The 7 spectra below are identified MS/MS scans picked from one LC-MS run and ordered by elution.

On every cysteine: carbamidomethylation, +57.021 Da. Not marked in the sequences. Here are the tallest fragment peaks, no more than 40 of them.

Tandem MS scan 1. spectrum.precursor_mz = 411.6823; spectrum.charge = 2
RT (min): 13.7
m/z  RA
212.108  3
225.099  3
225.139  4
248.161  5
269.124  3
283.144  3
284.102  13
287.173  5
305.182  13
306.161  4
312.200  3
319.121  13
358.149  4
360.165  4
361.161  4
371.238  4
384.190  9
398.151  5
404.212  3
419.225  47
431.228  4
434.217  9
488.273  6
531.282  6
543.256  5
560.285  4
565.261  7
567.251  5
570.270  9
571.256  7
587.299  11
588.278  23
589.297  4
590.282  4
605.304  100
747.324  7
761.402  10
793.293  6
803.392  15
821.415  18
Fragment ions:
248.161  y2
305.182  y3
419.225  y4
605.304  y5
287.173  y3-H2O
587.299  y5-H2O
588.278  y5-NH3
747.324  y6-H2O
358.149  internal-WNG
Top hit: GCWNGTK
Probability correct: 98%

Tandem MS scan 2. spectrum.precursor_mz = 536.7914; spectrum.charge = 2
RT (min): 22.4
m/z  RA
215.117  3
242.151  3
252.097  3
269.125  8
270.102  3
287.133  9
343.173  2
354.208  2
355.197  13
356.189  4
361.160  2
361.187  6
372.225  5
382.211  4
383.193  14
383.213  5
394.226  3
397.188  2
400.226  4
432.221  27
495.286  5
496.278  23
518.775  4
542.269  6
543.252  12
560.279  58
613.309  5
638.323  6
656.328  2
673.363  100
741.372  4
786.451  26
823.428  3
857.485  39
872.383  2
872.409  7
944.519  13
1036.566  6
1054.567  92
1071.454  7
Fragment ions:
361.187  y3
432.221  y4
560.279  y5
673.363  y6
786.451  y7
857.485  y8
944.519  y9
287.133  b3
215.117  y2-NH3
343.173  y3-H2O
542.269  y5-H2O
543.252  y5-NH3
269.125  b3-H2O
382.211  b4-H2O
383.193  b4-NH3
496.278  b5-NH3
823.428  b8-H2O
242.151  internal-LQ
Top hit: QSAILQAEGR
Probability correct: 99%

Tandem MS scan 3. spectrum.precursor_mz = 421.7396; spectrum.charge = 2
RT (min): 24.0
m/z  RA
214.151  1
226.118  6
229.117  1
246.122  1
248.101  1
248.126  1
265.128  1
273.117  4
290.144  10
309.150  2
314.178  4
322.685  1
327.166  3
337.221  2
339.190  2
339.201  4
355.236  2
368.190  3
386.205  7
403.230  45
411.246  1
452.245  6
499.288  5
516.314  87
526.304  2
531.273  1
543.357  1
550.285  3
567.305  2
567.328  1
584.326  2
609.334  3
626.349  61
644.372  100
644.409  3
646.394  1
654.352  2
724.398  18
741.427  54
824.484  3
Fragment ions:
290.144  y2
403.230  y3
516.314  y4
644.372  y5
741.427  y6
327.166  b3
273.117  y2-NH3
386.205  y3-NH3
499.288  y4-NH3
314.178  y5-NH3++
724.398  y6-NH3
226.118  internal-PQ
229.117  internal-LD
339.201  internal-PQI
355.236  internal-QIL
Top hit: TPQILDR
Probability correct: 99%

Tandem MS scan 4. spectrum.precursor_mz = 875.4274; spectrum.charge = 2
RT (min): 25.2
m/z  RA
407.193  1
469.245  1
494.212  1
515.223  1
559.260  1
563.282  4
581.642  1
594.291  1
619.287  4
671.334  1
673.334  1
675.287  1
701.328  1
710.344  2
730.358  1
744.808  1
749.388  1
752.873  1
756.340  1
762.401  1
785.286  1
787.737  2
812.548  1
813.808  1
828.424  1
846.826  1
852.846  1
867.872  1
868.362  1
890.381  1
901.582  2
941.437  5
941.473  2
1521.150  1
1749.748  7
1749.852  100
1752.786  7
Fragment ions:
619.287  y5
756.340  y6
941.437  y8
594.291  y10++
407.193  b3
563.282  b5
710.344  b6
1749.852  p
Top hit: YKDGVFVGQHGSWNR
Probability correct: 90%

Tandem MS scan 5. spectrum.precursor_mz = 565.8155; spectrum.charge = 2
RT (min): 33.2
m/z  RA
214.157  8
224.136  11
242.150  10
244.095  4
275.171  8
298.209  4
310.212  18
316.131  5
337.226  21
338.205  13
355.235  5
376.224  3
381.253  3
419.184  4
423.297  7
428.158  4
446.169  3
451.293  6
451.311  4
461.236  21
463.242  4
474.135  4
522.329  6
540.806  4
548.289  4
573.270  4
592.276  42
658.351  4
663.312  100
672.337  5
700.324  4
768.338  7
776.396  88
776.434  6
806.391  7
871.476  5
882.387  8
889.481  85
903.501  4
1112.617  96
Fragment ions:
275.171  y3
461.236  y5
592.276  y6
663.312  y7
776.396  y8
889.481  y9
242.150  b2
355.235  b3
871.476  y9-H2O
224.136  b2-H2O
337.226  b3-H2O
338.205  b3-NH3
451.293  b4-NH3
522.329  b5-NH3
214.157  a2
Top hit: QIIIAMGEGAK
Probability correct: 99%

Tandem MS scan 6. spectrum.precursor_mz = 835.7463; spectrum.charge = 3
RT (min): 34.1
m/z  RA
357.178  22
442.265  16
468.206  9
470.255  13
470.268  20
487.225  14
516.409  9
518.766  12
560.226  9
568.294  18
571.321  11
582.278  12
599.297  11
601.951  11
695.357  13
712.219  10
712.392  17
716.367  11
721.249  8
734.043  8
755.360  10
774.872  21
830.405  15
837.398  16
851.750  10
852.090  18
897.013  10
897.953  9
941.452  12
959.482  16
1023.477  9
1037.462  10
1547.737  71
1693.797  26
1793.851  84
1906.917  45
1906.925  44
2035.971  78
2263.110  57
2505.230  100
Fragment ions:
518.766  y9++
568.294  y10++
1547.737  y14
1793.851  y16
1906.925  y17
2035.971  y18
2263.110  y20
357.178  b3
470.255  b4
599.297  b5
712.392  b6
582.278  b5-NH3
695.357  b6-NH3
941.452  b8-NH3
1023.477  b19-NH3++
442.265  a4
2505.230  p
Top hit: IENLEIVM[Oxidation]PAEDVPGGERPMHR
Probability correct: 90%

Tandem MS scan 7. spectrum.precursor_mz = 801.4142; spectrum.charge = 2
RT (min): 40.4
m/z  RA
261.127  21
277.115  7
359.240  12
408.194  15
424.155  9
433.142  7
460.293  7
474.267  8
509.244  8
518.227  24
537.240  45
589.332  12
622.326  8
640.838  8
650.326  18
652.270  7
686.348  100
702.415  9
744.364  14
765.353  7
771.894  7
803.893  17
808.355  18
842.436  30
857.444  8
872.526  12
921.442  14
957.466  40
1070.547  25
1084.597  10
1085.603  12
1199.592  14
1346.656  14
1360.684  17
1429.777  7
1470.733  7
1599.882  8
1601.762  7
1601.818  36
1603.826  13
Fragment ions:
460.293  y4
589.332  y5
702.415  y6
872.526  y8
1084.597  y10
1360.684  y12
518.227  b4
1470.733  y13-H2O
1601.818  p
1085.603  y10 isotope
Top hit: LQM[Oxidation]EPDAVLEAITR
Probability correct: 90%

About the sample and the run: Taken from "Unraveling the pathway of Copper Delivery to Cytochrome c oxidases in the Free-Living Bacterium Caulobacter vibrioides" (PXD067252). Material from Caulobacter vibrioides NA1000 was analysed. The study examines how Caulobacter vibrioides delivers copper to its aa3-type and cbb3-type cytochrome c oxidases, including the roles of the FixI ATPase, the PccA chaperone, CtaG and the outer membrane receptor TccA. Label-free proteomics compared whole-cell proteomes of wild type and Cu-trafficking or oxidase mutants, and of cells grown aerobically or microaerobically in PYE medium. Conditions of this sample: strain: NA1000; material: whole cells. The digest was prepared with trypsin. Acquired on timsTOF Pro.